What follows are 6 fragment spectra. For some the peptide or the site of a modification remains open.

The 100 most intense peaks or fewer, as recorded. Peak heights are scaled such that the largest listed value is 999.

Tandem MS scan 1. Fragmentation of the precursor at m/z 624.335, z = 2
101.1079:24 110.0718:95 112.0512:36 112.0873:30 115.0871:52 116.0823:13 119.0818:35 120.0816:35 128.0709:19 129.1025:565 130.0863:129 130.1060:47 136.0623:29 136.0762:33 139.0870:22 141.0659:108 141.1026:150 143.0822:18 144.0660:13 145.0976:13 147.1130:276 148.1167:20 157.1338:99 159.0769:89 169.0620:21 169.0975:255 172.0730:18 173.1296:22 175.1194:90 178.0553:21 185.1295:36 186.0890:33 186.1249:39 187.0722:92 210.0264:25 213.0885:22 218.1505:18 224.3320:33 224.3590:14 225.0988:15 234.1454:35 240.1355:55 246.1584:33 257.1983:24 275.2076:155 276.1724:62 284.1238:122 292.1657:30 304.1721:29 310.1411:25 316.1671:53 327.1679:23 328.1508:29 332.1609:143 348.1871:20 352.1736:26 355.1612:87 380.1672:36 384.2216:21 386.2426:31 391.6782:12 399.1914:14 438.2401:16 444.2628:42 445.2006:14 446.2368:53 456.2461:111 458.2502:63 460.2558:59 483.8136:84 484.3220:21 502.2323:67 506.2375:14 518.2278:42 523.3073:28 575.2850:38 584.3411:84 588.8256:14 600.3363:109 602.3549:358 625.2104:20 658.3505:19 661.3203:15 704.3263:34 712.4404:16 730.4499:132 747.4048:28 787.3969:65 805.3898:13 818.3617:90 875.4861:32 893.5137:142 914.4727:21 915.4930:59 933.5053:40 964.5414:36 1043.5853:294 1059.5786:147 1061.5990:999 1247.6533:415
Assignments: none
Peptide: not identified

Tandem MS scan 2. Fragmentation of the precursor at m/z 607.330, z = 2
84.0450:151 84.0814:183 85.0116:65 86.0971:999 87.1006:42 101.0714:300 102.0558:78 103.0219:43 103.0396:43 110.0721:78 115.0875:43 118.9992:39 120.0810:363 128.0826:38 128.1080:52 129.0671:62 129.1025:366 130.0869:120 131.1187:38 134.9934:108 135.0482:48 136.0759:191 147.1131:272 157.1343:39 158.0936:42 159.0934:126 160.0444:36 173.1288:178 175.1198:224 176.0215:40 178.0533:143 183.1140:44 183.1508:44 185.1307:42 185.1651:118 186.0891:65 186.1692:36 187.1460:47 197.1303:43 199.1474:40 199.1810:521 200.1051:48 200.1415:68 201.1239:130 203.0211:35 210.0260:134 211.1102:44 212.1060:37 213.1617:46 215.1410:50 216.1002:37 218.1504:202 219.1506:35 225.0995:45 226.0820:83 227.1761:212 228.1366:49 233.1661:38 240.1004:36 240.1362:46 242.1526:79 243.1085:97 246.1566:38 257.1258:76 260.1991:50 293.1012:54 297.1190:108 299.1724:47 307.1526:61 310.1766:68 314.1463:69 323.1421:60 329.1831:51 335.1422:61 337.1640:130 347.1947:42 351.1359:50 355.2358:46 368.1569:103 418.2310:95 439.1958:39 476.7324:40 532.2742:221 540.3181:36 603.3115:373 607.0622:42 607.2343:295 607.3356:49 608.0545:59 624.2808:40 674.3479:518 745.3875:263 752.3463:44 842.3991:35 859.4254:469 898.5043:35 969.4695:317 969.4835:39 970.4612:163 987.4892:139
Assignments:
  86.10 L/I immonium
  199.18 a(2)
  674.35 y(7)
  859.43 y(9)
  603.31 y(6)
  129.10 y(1)-H2O
  969.47 y(10)-H2O
  101.07 Q immonium
  147.11 y(1)
  745.39 y(8)
  532.27 y(5)
  227.18 b(2)
  218.15 y(2)
  84.08 K-NH3 immonium
  970.46 y(10)-NH3
  84.05 E-H2O immonium
  987.49 y(10)
  201.12 y(2)-NH3
  130.09 y(1)-NH3
  243.11 int QN
  418.23 y(4)
  242.15 int LQ
  102.06 E immonium
  257.13 int NAA
  314.15 int QNA
  200.14 y(2)-H2O
  186.09 int NA
  329.18 y(3)-H2O
  607.34 precursor++
  355.24 b(3)
  158.09 int NA-CO
  87.10 L/I immonium isotope
  347.19 y(3)
  540.32 b(5)
  842.40 y(9)-NH3
Peptide: LLQNAAANAEAK 99%

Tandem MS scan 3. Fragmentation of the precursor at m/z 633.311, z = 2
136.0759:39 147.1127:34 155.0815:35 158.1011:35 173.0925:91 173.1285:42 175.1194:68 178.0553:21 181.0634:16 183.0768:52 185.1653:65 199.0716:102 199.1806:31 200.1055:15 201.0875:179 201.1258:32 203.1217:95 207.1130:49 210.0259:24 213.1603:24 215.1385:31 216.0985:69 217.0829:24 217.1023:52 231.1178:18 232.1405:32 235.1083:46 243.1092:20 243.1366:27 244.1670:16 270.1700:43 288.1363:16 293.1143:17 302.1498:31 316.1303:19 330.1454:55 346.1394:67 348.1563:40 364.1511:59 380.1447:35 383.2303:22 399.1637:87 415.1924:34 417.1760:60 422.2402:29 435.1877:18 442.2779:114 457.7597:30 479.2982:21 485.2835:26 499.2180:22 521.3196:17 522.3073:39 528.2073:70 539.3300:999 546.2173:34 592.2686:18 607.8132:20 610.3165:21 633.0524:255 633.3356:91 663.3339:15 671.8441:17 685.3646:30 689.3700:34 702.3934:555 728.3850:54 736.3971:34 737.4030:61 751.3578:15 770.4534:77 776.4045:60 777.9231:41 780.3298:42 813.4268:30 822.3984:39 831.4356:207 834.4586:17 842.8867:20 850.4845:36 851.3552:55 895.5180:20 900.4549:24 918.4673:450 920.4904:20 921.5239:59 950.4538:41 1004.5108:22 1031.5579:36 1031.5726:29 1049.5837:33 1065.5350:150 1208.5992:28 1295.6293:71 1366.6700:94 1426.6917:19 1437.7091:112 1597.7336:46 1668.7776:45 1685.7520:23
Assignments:
  539.33 y(5)
  702.39 y(6)
  918.47 y(8)
  831.44 y(7)
  201.09 b(2)
  1065.54 y(9)
  442.28 y(4)
  199.07 int SE-H2O
  173.09 a(2)
  175.12 y(1)
  346.14 int FSE-H2O
  417.18 b(4)-H2O
  364.15 int FSE
  330.15 b(3)-H2O
  183.08 b(2)-H2O
  207.11 int FS-CO
  235.11 int FS
  270.17 y(5)++
  348.16 b(3)
  522.31 y(5)-NH3
  136.08 Y immonium
  380.14 int SEY
  546.22 b(5)-H2O
  232.14 y(2)
  813.43 y(7)-H2O
  685.36 y(6)-NH3
  217.08 int SE
  900.45 y(8)-H2O
  435.19 b(4)
  293.11 int EY
Peptide: EAFSEYPPLGR 99%

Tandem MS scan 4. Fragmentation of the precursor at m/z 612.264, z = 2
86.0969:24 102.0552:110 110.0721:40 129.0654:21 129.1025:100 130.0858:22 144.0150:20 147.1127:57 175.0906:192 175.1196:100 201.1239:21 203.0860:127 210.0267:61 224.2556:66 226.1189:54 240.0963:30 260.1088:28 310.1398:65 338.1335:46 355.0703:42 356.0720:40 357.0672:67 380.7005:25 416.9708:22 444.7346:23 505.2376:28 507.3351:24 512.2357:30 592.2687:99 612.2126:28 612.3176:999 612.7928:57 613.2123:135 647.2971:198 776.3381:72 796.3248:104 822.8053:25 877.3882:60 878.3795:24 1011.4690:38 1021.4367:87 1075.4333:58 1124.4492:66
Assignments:
  647.30 y(6)
  175.09 a(2)
  203.09 b(2)
  102.06 E immonium
  129.10 y(1)-H2O
  1021.44 y(10)
  776.34 y(7)
  1124.45 y(11)
  877.39 y(8)
  147.11 y(1)
  260.11 b(3)
  130.09 y(1)-NH3
Peptide: VCGSTEGENAEK 99%

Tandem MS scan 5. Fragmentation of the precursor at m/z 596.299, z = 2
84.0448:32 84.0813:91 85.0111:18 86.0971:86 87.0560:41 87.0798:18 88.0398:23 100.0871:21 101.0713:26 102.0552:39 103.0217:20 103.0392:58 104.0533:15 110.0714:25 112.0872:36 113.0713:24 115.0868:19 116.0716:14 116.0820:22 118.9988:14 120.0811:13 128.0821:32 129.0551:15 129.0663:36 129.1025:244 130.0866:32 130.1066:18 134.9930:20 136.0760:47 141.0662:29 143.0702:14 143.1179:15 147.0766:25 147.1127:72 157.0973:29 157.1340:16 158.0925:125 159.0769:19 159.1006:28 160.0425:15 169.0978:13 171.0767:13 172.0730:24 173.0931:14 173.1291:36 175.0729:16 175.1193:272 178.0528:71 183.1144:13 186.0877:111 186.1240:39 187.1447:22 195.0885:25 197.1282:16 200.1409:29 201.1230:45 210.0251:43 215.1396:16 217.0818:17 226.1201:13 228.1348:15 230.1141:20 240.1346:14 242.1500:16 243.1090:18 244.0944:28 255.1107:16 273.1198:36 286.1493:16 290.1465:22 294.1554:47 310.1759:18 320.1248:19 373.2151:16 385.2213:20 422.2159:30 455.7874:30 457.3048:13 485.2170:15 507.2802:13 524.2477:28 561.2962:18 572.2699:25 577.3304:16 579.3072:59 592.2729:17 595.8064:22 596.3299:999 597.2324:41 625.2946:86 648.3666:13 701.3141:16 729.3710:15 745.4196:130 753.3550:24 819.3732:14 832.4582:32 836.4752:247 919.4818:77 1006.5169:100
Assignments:
  175.12 y(1)
  745.42 y(7)
  158.09 a(2)
  186.09 b(2)
  1006.52 y(10)
  86.10 L/I immonium
  919.48 y(9)
  87.06 a(1)
  273.12 b(3)
  112.09 R-NH3 immonium
  832.46 y(8)
  373.22 y(7)++
  577.33 y(5)
  255.11 b(3)-H2O
  648.37 y(6)
Peptide: NASSSPASITTR 99%

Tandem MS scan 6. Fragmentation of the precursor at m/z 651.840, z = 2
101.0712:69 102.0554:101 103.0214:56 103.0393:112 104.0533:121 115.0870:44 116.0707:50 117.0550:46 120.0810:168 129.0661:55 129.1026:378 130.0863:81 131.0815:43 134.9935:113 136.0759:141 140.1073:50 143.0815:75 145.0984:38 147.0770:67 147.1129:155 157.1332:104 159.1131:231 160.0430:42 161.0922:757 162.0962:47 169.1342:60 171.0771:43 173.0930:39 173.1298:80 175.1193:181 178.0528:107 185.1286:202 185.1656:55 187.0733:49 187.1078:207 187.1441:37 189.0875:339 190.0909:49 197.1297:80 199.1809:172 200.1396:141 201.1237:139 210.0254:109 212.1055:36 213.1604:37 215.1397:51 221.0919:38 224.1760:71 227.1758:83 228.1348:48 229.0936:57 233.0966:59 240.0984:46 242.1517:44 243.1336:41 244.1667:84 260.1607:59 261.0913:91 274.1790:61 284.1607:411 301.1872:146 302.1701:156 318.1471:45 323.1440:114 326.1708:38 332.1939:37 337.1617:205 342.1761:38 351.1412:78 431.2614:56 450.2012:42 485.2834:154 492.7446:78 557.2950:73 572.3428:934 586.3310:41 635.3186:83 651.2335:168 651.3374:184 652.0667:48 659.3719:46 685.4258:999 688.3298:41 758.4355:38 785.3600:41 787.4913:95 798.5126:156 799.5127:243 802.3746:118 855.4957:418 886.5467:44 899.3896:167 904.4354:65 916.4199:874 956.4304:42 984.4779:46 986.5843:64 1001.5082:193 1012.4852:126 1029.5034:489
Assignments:
  916.42 b(8)
  161.09 y(2)
  1029.50 b(9)
  1001.51 a(9)
  899.39 b(8)-NH3
  200.14 b(2)
  1012.49 b(9)-NH3
  104.05 M immonium
  802.37 b(7)
  102.06 E immonium
  143.08 y(2)-H2O
  557.30 b(5)
  274.18 y(3)
  162.10 y(2) isotope
  450.20 b(8)-NH3++
  688.33 b(6)
  785.36 b(7)-NH3
  342.18 int NNI
Peptide: AKVEEMNNIIAA 99%

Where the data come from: The study's record names Chlamydomonas reinhardtii and Saccharomyces cerevisiae. Enzymatic digestion was performed using trypsin. Instrument: Q Exactive HF. Charge deconvolution was applied to those fragments whose charge was readable.